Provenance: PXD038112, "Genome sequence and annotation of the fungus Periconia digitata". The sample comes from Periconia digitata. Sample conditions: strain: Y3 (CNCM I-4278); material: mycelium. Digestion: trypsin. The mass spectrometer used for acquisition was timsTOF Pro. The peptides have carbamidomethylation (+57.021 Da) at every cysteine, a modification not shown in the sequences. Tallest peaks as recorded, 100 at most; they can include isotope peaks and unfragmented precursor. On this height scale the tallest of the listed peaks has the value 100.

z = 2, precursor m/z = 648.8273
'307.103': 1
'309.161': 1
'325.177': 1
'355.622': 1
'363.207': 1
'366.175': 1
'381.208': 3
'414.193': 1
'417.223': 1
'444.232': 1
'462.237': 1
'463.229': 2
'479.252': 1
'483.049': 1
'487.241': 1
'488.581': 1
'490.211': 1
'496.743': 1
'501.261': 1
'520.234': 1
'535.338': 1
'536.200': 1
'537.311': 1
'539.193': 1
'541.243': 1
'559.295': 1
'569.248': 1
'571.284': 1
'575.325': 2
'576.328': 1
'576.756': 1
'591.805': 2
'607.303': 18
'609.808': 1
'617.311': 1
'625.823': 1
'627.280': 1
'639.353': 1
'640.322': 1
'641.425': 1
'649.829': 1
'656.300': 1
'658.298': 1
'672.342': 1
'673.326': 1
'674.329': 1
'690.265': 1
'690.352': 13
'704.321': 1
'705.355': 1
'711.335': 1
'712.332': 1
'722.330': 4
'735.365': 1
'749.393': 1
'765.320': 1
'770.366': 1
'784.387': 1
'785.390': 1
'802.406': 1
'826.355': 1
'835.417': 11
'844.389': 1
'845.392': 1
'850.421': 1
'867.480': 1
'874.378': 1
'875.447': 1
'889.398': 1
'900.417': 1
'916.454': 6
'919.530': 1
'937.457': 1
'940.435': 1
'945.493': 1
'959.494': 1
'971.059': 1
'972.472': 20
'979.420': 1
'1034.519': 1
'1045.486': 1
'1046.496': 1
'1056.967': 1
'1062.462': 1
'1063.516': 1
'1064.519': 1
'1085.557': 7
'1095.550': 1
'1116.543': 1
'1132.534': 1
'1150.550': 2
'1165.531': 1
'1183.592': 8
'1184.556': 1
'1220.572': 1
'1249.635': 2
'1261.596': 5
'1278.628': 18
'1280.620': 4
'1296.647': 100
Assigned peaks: 381.21: y3 +FSK | 607.30: y5 +PE | 722.33: y6 +D | 835.42: y7 +I | 972.47: y8 +H | 1085.56: y9 +L | 591.81: y10²⁺ +P | 462.24: b4 | 575.33: b5 +I | 690.35: b6 +D | 916.45: b8 +PE | 1063.52: b9 +F | 1150.55: b10 +S | 363.21: y3-H2O | 704.32: y6-H2O | 444.23: b4-H2O | 672.34: b6-H2O | 673.33: b6-NH3 | 770.37: b7-NH3 | 1045.49: b9-H2O | 1132.53: b10-H2O | 640.32: precursor-NH3²⁺ | 1296.65: precursor | 366.18: int HID | 463.23: int HIDP | 576.33: b5 13C | 674.33: b6-NH3 13C | 1046.50: b9-H2O 13C | 1064.52: b9 13C
Suggested sequence: NPLHIDPEFSK
ID confidence: very high, 99%
Mods: none; Error: -8.4 ppm; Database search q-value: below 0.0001; Protein: Peroxisomal hydratase-dehydrogenase-epimerase (PDIGIT_LOCUS10163, A0A9W4XTI1); Location: 806-816; Protein's organism: Periconia digitata; Observed mass: 1295.640 Da; Residues the ladder does not order: P7-E8